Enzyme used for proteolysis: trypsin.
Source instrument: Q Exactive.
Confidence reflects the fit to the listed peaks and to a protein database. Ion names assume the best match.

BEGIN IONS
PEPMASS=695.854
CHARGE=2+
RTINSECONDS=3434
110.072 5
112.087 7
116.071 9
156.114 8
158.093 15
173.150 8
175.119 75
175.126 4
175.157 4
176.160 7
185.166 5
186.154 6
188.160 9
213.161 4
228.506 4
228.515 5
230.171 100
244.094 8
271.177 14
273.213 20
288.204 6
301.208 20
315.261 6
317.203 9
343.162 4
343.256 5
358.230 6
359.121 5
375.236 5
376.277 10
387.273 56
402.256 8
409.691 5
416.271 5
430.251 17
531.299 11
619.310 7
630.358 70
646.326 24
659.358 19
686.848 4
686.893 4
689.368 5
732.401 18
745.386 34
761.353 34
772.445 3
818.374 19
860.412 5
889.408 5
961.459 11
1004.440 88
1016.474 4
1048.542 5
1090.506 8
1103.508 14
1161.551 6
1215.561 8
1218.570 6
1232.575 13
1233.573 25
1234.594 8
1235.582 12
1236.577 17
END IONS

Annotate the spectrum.
175.119: y1, 288.204: y2, 387.273: y3, 630.358: y6, 745.386: y7, 860.412: y8, 961.459: y9, 1090.506: y10, 301.208: b1, 430.251: b2, 531.299: b3, 646.326: b4, 761.353: b5, 818.374: b6, 889.408: b7, 1004.440: b8, 1103.508: b9, 158.093: y1-NH3, 271.177: y2-NH3, 273.213: a1, 402.256: a2, 686.848: precursor-H2O^2, 185.166: int(VI-CO), 213.161: int(VI), 244.094: int(DGA), 343.162: int(GADV), 359.121: int(DDGA), 112.087: immonium R-NH3, 230.171: whole tag

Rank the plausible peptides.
{"(tmt)-AETDDGADVIR": 0.99}

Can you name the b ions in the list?
b1, b2, b3, b4, b5, b6, b7, b8 and b9.